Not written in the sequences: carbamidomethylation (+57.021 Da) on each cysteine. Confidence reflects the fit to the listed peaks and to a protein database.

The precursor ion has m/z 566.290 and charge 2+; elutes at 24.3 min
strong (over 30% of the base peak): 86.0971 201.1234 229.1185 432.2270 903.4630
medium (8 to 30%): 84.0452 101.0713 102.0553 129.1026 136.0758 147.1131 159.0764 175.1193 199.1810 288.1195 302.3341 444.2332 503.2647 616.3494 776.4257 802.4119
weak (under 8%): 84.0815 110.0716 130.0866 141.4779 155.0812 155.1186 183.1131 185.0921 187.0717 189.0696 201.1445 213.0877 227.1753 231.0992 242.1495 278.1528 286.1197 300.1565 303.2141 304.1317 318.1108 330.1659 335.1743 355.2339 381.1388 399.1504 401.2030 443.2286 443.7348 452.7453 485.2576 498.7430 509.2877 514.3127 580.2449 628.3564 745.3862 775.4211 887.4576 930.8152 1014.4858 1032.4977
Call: VETGELAPGMK
Estimated confidence: 99%
Monoisotopic mass: 1130.5642 Da | Explained intensity: 74% | Backbone bonds with an ion: 10 of 10 | Protein: Elongation factor 1-alpha (QR46_4633, A0A132NMZ1) | Position in protein: 256-266 | Order taken from the database: none
Annotated peaks:
y1+ +K	147.1131
y2+ +M	278.1528
y3+ +G	335.1743
y4+ +P	432.2270
y5+ +A	503.2647
y6+ +L	616.3494
y7+ +E	745.3862
y8+ +G	802.4119
y9+ +T	903.4630
y10+ +E	1032.4977
b2+ +VE	229.1185
b3+ +T	330.1659
y1-H2O+	129.1026
y1-NH3+	130.0866
y9-H2O++	443.2286
y10-H2O+	1014.4858
a2+	201.1234
int PG	155.0812
int TG	159.0764
int GE	187.0717
int GM	189.0696
int ET-H2O	213.0877
int ET	231.0992
int PGM	286.1197
int ETG	288.1195
int GEL	300.1565
int TGEL	401.2030
immonium E-H2O	84.0452
immonium K-NH3	84.0815
immonium L/I	86.0971
immonium E	102.0553

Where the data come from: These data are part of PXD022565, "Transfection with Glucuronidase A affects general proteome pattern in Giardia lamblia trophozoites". Source species: Giardia duodenalis assemblage B. The sample: strain: WBC6; material: trophozoites; genotype: wild type (untransfected); medium: modified TYI-S-33. Proteins were proteolysed with trypsin. Run on Q Exactive HF, fragmented with HCD.